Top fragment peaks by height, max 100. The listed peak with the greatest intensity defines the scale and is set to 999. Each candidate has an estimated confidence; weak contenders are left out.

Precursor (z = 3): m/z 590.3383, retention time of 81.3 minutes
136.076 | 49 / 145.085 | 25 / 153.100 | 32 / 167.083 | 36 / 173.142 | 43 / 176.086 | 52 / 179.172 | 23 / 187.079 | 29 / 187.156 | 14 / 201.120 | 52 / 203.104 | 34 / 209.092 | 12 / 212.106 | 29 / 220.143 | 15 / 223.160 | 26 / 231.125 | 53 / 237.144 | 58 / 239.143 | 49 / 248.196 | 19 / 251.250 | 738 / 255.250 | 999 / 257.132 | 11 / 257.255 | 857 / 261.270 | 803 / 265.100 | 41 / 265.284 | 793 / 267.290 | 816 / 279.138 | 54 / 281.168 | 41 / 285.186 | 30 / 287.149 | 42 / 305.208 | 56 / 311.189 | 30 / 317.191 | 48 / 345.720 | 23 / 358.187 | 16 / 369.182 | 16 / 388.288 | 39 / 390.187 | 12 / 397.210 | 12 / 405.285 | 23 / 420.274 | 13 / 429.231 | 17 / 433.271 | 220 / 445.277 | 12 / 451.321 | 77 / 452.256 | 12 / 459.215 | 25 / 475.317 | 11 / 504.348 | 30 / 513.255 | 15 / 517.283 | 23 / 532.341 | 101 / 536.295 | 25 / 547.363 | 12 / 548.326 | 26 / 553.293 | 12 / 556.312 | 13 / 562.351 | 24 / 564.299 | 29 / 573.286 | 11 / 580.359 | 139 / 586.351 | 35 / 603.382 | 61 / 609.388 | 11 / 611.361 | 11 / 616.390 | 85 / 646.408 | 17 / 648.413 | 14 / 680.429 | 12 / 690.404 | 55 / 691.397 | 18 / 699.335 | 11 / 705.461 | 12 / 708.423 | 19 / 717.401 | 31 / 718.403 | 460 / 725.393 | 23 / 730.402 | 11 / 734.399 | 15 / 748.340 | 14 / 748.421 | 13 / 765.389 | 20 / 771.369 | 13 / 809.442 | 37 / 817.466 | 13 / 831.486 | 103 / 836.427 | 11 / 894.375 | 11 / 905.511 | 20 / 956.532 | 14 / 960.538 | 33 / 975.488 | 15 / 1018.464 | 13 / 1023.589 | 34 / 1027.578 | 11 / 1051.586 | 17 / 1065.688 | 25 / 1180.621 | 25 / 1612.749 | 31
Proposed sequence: [TMTpro]-QVADLETQEK[TMTpro] (confidence 99%)
Mods: a TMTpro tag on the N-terminus and a TMTpro tag on K10
Monoisotopic mass: 1767.9864 Da
Share of listed intensity explained: 17%
Cleavages seen: 9 of 9
Neutral mass: 1767.993 Da
Ions assigned: y1 451.321, y2 580.359, y3 708.423, y6 1051.586, b1 433.271, b2 532.341, b3 603.382, b4 718.403, b5 831.486, b6 960.538, y2-H2O 562.351, y3-H2O 690.404, y3-NH3 691.397, b3-NH3 586.351, a1 405.285, a2 504.348

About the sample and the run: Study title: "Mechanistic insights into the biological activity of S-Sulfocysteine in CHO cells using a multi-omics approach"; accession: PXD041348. The sample is from Cricetulus griseus. Experimental condition: run type: fraction series; strain: CHO-K1 GS; material: cells; extract: tryptic peptides, high pH reversed-phase fraction; fraction: fraction 2. The digest was prepared with trypsin. MS used: timsTOF Pro.